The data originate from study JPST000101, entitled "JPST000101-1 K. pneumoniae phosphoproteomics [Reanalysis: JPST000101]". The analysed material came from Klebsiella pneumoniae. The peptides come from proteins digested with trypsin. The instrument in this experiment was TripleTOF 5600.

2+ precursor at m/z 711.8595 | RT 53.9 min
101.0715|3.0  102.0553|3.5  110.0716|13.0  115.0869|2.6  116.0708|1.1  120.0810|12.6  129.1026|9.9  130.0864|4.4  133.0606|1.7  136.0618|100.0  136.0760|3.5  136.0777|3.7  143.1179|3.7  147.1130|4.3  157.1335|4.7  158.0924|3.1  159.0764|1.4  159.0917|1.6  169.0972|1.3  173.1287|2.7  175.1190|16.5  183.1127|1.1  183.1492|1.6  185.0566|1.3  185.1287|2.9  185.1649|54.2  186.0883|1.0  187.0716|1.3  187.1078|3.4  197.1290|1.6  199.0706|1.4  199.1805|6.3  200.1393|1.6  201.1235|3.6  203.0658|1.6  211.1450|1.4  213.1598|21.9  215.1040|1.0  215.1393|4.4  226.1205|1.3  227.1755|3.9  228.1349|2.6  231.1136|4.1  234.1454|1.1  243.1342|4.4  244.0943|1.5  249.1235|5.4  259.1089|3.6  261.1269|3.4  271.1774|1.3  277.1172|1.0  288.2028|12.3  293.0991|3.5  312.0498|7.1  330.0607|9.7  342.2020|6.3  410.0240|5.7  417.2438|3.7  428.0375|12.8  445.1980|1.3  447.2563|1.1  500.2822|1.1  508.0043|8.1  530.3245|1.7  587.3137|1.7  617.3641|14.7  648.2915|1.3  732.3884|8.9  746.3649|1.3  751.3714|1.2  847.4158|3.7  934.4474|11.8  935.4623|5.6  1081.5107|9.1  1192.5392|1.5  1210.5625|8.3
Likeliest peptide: VIEFSDDSIELR (prob. 99%)
Formula: C62H99N15O23
Calculated mass: 1421.7038 Da
Backbone bonds with an ion: 10 of 11
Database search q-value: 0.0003
Neutral mass: 1421.704 Da
Peak identities:
  175.1190 y1
  288.2028 y2
  417.2438 y3
  530.3245 y4
  617.3641 y5
  732.3884 y6
  847.4158 y7
  934.4474 y8
  1081.5107 y9
  1210.5625 y10
  213.1598 b2
  342.2020 b3
  158.0924 y1-NH3
  271.1774 y2-NH3
  1192.5392 y10-H2O
  185.1649 a2
  102.0553 imm(E)
  120.0810 imm(F)